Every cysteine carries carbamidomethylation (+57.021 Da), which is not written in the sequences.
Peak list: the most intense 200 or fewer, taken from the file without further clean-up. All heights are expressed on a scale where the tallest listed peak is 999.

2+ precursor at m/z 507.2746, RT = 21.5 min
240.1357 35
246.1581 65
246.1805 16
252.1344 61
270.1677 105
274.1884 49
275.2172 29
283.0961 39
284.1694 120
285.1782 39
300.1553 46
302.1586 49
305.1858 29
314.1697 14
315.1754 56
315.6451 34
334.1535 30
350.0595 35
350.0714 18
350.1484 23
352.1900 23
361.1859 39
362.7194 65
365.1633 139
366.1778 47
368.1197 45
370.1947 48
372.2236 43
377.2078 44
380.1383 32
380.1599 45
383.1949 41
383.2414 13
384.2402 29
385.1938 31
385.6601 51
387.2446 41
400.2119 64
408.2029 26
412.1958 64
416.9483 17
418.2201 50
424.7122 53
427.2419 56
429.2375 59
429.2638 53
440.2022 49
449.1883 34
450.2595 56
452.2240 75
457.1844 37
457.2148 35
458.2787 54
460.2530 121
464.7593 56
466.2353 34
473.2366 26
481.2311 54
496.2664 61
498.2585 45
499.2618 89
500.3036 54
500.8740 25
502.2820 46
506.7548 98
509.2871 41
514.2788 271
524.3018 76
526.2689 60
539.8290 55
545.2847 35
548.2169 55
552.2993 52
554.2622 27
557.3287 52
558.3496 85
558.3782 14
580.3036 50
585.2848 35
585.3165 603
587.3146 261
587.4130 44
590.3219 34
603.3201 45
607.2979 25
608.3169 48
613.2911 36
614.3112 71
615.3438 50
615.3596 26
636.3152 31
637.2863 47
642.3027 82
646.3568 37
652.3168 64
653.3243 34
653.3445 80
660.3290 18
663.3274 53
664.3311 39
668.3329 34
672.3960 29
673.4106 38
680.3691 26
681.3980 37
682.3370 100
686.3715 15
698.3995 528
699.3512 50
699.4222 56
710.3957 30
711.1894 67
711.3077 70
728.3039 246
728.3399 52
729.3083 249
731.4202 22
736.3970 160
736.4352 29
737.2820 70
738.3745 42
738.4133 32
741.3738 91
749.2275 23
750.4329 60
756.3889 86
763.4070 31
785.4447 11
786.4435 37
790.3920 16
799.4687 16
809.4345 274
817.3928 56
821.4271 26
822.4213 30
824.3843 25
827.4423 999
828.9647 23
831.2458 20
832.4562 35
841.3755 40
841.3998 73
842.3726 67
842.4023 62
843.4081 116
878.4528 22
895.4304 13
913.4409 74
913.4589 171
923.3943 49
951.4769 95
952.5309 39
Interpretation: SVELAMVHK
Assignment confidence: very high
Close rivals: nothing close
Calculated mass: 1012.5376 Da | Precursor error: -2.9 ppm | Share of listed intensity explained: 28% | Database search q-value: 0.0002 | Taxon: Brucella abortus | Residues whose order the peaks leave open: S1-V2, H8-K9
Marked peaks: 827.4423 = y7 | 585.3165 = y5 | 698.3995 = y6 | 809.4345 = y7-H2O | 514.2788 = y4 | 284.1694 = y2 | 496.2664 = y4-H2O | 429.2375 = b4 | 314.1697 = internal ELA | 383.2414 = y3

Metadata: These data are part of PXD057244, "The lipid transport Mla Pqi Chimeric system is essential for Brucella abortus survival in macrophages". The specimen is from Brucella abortus. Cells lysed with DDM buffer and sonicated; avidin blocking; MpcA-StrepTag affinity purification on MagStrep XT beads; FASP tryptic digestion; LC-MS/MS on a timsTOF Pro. Sample details: material: cell lysate; extract: Strep-tag affinity pull-down of MpcA (MagStrep XT beads). Peptides were produced with trypsin as the protease. The experiment used timsTOF Pro as its mass spectrometer.